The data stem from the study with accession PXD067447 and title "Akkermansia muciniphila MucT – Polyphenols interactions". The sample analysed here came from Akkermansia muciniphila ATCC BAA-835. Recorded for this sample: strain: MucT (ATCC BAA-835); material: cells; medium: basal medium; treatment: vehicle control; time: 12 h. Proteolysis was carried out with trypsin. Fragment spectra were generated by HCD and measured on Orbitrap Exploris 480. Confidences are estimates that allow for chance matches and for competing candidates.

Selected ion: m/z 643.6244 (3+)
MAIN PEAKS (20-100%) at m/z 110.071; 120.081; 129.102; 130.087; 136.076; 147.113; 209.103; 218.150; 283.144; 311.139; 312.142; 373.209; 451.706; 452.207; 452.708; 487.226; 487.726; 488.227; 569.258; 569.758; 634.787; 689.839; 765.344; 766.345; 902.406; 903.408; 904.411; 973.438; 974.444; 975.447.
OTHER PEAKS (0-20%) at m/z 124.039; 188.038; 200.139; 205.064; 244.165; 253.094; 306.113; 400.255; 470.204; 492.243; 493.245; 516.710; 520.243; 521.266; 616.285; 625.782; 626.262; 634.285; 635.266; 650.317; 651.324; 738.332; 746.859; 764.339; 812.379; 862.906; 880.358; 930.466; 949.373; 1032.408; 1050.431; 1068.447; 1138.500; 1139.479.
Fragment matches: 147.113 y1 +K; 930.466 y10; 689.839 y14^2+; 746.859 y15^2+ +N; 812.379 y16^2+ +M; 862.906 y17^2+ +T; 205.064 b2 +GM(ox); 306.113 b3 +T; 129.102 y1-18; 130.087 y1-17; 110.071 H immonium
Likeliest peptide: GM(ox)TMNPVDHPNGGGEGKSK
Match confidence: strong, 90%
Molecular formula: C77H125N25O29S2; Theoretical neutral mass: 1927.8516 Da; Error: -0.1 ppm; Share of listed intensity explained: 17%; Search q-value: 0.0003; Protein's organism: Akkermansia muciniphila; Precursor neutral mass: 1927.851 Da